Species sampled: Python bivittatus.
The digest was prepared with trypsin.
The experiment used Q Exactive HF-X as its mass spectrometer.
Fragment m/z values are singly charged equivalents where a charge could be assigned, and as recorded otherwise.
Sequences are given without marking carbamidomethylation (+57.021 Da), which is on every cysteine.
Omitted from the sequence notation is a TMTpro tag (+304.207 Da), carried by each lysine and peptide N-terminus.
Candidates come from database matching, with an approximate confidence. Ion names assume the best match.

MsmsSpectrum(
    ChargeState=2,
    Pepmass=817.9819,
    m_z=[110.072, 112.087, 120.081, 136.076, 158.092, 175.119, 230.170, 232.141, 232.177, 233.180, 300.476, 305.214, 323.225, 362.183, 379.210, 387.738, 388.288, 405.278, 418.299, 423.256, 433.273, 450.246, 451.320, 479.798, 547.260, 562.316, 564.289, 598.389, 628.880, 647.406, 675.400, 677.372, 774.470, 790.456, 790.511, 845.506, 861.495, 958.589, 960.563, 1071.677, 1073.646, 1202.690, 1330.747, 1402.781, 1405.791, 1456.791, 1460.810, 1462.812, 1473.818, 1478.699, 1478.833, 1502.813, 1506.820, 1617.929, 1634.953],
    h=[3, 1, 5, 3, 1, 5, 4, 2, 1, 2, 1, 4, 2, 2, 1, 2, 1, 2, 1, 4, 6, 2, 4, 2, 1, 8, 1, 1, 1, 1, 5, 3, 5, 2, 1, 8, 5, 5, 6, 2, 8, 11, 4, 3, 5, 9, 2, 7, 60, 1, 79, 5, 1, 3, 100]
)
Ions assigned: 112.087 (R-NH3 immonium), 120.081 (F immonium), 158.092 (y1-NH3), 175.119 (y1), 232.141 (y2), 305.214 (intact tag), 362.183 (y3-NH3), 379.210 (y3), 405.278 (a1), 433.273 (b1), 450.246 (y4), 547.260 (y5-NH3), 562.316 (b2), 564.289 (y5), 647.406 (a3), 675.400 (b3), 677.372 (y6), 774.470 (b4), 790.456 (y7), 845.506 (b5), 861.495 (y8), 958.589 (b6), 960.563 (y9), 1071.677 (b7), 1073.646 (y10), 1202.690 (y11), 1634.953 (prec)
Best match: QEIVALLNAFGR
Confidence: almost certain
Molecular formula: C68[13C]7H124N18[15N]2O20
Precursor mass error: +1.0 ppm
Share of listed intensity explained: 49%
Cleavages seen: 11 of 11
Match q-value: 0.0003
Organism: Python bivittatus
Precursor neutral mass: 1633.949 Da
Residues whose order the peaks leave open: none